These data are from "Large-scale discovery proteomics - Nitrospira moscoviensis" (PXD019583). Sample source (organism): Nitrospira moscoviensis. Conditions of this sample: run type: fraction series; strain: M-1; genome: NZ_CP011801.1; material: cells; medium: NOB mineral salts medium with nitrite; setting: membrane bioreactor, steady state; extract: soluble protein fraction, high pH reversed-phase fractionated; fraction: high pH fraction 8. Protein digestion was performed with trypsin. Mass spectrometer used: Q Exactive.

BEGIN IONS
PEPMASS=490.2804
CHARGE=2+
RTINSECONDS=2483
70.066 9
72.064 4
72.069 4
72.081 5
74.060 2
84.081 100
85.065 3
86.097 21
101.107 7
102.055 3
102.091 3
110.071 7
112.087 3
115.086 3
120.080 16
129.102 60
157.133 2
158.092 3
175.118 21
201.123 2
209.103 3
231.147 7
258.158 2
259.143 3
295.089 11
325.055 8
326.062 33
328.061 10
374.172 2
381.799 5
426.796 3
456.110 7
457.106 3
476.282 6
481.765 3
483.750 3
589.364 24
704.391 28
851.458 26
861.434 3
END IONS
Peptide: KFDLSTLR
Posterior probability: 99%
Theoretical neutral mass: 978.5498 Da | Explained intensity: 57% | Cleavages seen: 5 of 7 | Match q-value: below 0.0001 | Protein match: Acetate--CoA ligase (acsA, A0A0K2GF43) | Taxon: Nitrospira moscoviensis | Measured neutral mass: 978.546 Da | Stretches of unproven order: S5-L7
Explained peaks: 74.060 = Imm-T | 84.081 = Imm-K-NH3 | 86.097 = Imm-L/I | 101.107 = a1 | 112.087 = Imm-R-NH3 | 120.080 = Imm-F | 158.092 = y1-NH3 | 175.118 = y1 | 258.158 = b2-H2O | 259.143 = b2-NH3 | 374.172 = b3-NH3 | 476.282 = y4 | 481.765 = p-NH3++ | 589.364 = y5 | 704.391 = y6 | 851.458 = y7